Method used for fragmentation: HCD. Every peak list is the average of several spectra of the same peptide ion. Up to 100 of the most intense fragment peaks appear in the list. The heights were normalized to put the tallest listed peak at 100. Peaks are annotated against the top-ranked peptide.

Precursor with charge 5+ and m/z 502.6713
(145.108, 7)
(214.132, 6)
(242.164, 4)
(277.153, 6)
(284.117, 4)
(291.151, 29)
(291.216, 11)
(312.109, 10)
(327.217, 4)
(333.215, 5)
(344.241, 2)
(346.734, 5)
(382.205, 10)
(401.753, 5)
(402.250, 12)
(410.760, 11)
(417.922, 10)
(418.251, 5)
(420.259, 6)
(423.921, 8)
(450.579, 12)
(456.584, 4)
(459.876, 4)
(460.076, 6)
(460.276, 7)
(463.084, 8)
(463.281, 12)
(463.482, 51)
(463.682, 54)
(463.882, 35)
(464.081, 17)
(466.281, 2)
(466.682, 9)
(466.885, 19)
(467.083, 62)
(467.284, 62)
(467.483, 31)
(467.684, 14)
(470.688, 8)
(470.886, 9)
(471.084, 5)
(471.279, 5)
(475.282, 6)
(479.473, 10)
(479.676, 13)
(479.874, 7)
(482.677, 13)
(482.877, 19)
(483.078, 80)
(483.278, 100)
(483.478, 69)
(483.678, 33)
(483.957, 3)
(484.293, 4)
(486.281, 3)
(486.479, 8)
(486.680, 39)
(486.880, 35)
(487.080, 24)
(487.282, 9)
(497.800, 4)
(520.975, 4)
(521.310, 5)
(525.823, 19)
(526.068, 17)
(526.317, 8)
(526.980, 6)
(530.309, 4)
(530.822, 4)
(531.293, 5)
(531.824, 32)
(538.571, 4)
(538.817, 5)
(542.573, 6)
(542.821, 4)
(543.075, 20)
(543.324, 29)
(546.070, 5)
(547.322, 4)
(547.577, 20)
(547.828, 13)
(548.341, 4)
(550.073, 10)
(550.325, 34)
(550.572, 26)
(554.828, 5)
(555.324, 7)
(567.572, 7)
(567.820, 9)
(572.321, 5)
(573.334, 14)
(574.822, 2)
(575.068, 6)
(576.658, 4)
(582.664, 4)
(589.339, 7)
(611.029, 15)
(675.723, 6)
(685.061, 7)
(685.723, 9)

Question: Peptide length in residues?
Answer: 15 residues in total.

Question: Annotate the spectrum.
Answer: 291.216 y1, 420.259 y2, 346.734 y3^2+, 410.760 y4^2+, 475.282 y5^2+, 531.824 y6^2+, 589.339 y7^2+, 483.957 y8^3+, 550.325 y10^3+, 312.109 b1, 291.151 b3^2+, 402.250 y2-H2O, 401.753 y4-H2O^2+, 466.281 y5-H2O^2+, 327.217 b2-H3PO4, 242.164 b3-H3PO4^2+, 382.205 b5-H3PO4^2+, 284.117 a1, 483.078 parent-H3PO4^5+, 145.108 cleaved tag, 483.278 parent-H3PO4^5+ iso1, 483.478 parent-H3PO4^5+ iso2, 483.678 parent-H3PO4^5+ iso3, 484.293 y8^3+ iso1

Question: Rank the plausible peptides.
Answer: (+144.10)-S(+79.97)IRLS(+79.97)AQK(+144.10)DLEQK(+144.10)EK(+144.10) (99%)

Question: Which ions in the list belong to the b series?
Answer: b1 and b3.

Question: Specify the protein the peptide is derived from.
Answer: Targeting protein for Xklp2 (Tpx2, A2APB8), residues 121 to 135.

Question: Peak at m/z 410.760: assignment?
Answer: For m/z 410.760, the assignment is y4^2+: the last 4 residues (QKEK), charge 2+.

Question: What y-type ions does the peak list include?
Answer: y1, y2, y3, y4, y5, y6, y7, y8 and y10.